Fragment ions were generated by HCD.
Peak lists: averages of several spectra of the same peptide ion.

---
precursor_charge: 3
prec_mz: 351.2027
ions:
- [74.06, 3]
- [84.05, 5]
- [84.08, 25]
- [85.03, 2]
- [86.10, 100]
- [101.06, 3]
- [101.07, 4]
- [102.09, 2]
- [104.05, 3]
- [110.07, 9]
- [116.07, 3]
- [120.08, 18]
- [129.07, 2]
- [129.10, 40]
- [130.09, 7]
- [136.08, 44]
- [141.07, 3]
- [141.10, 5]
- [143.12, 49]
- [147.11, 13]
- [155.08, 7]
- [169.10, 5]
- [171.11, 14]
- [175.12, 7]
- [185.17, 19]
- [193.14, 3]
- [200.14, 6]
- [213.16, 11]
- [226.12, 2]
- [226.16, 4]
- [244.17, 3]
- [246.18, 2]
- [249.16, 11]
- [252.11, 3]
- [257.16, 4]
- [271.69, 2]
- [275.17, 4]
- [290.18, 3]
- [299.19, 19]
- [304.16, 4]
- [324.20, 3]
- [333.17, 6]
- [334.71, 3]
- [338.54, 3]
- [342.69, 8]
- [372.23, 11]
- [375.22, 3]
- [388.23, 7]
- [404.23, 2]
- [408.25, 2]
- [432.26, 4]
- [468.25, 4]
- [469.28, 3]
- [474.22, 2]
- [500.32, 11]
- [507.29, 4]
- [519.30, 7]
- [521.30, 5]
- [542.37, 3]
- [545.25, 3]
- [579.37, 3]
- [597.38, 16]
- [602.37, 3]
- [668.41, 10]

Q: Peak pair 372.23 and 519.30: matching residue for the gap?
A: The two peaks differ by 147.07; this matches phenylalanine (F), residue mass 147.07.

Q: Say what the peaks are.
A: {"y1 +K": 147.11, "y1^2": 74.06, "y3 +GA": 275.17, "y4 +P": 372.23, "y5 +F": 519.30, "y6^2 +K": 324.20, "y8^2 +GA": 388.23, "y1-18": 129.10, "y1-17": 130.09, "y2-18": 200.14, "y3-18": 257.16, "a2": 249.16, "int PGA": 226.12, "int GAKF": 404.23, "imm(K-17)": 84.08, "imm(L/I)": 86.10, "imm(F)": 120.08, "imm(Y)": 136.08}

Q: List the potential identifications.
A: YLGAKFPGAK (almost certain, 99%)

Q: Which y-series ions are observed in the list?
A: y1, y3, y4, y5, y6 and y8.